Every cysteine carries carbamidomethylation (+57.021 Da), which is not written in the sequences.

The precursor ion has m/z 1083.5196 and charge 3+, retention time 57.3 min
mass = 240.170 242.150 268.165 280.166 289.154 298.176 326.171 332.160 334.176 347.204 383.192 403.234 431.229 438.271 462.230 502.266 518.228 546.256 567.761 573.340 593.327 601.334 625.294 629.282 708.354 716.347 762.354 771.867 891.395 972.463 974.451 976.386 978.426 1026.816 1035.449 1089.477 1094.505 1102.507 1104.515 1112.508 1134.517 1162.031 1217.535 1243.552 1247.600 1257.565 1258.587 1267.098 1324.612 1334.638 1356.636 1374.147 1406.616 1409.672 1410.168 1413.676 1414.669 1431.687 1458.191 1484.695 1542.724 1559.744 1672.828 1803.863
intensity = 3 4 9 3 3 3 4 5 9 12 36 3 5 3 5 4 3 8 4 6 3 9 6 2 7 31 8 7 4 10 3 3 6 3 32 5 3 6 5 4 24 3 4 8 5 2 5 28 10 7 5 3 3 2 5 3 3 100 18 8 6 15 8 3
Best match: GIYPAVDPLDSTS(fo)TMLQPSIVGSEHYDTAR
Match confidence: 0.25
Competing matches: GIYPAVDPLDS(fo)TSTMLQPSIVGSEHYDTAR, 0.25; GIYPAVDPLDST(fo)STMLQPSIVGSEHYDTAR, 0.15; GIYPAVDPLDSTST(fo)MLQPSIVGSEHYDTAR, 0.15
These differ only in where the modification sits.
Protein: ATP synthase subunit beta (atpD, P26527) | Location: 350-379 | Protein's organism: Synechocystis sp.
Fragment matches, taking the likeliest candidate:
m/z 347.204: y(3) +TAR
m/z 462.230: y(4) +D
m/z 625.294: y(5) +Y
m/z 762.354: y(6) +H
m/z 891.395: y(7) +E
m/z 978.426: y(8) +S
m/z 1035.449: y(9) +G
m/z 518.228: y(9)++
m/z 1134.517: y(10) +V
m/z 567.761: y(10)++
m/z 1247.600: y(11) +I
m/z 1334.638: y(12) +S
m/z 1431.687: y(13) +P
m/z 1559.744: y(14) +Q
m/z 1672.828: y(15) +L
m/z 1803.863: y(16) +M
m/z 1104.515: y(20)++
m/z 1162.031: y(21)++ +D
m/z 1267.098: y(23)++ +PL
m/z 1324.612: y(24)++ +D
m/z 1374.147: y(25)++ +V
m/z 1409.672: y(26)++ +A
m/z 1458.191: y(27)++ +P
m/z 972.463: y(27)+++
m/z 1026.816: y(28)+++ +Y
m/z 334.176: b(3) +GIY
m/z 431.229: b(4) +P
m/z 502.266: b(5) +A
m/z 601.334: b(6) +V
m/z 1413.676: y(13)-H2O
m/z 1414.669: y(13)-NH3
m/z 1542.724: y(14)-NH3
m/z 771.867: y(14)-NH3++
m/z 1258.587: y(23)-NH3++
m/z 403.234: a(4)
m/z 573.340: a(6)
m/z 242.150: internal-LQ
m/z 268.165: internal-PAV
m/z 280.166: internal-PSI-H2O
m/z 298.176: internal-PSI
m/z 326.171: internal-DPL
m/z 332.160: internal-YPA
m/z 383.192: internal-PAVD
m/z 593.327: internal-PAVDPL
m/z 629.282: internal-PLDSTS(fo)
m/z 1410.168: y(26)++ M+1

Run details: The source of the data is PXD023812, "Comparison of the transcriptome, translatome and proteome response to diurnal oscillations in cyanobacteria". Sample source (organism): Synechocystis sp. PCC 6803 substr. GT-I. Sample details: strain: PCC 6803 substrain GT-I; material: cells; medium: BG-11; setting: turbidostat photobioreactor, artificial day-night light regime, 7% CO2. The protein sample was treated with trypsin for digestion. Mass spectrometer: Q Exactive HF. Fragmentation method: HCD.